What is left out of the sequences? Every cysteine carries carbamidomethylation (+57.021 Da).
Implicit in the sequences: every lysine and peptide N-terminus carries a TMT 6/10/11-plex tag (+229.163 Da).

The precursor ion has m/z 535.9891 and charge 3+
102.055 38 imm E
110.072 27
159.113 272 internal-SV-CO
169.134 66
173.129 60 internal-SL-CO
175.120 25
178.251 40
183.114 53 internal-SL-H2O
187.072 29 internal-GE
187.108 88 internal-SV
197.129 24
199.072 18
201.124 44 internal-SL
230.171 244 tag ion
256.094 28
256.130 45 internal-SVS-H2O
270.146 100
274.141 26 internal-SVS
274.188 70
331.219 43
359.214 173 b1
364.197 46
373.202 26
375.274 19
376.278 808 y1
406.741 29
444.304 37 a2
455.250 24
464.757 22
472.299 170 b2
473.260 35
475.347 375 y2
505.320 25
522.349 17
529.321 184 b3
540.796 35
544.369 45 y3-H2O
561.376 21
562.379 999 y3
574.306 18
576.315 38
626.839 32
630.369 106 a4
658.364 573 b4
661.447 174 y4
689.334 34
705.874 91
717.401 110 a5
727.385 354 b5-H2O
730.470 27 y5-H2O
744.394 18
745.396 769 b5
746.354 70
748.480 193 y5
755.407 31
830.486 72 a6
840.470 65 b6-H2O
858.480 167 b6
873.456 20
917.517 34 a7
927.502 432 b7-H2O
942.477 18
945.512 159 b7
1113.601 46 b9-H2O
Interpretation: EIGESLSVSVK - 99%
Modifications: only the fixed ones; Molecular formula: C65[13C]8H126N14[15N]2O23; Calculated mass: 1604.9391 Da; Precursor mass error: +4.0 ppm; Cleavages seen: 10 of 10; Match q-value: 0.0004; Species: Desulfitobacterium hafniense; Precursor neutral mass: 1604.945 Da

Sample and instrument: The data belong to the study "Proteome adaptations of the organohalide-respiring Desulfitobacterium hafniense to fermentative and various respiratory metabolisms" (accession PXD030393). The sample is from Desulfitobacterium hafniense DCB-2. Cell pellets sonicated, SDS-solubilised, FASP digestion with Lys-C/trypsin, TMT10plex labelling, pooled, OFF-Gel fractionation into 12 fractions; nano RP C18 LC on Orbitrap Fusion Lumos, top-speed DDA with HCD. Conditions of this sample: strain: DCB-2; material: cells; extract: OFF-Gel peptide fraction; fraction: 02. Enzyme used for proteolysis: trypsin. Fragmentation: HCD; instrument: Orbitrap Fusion Lumos.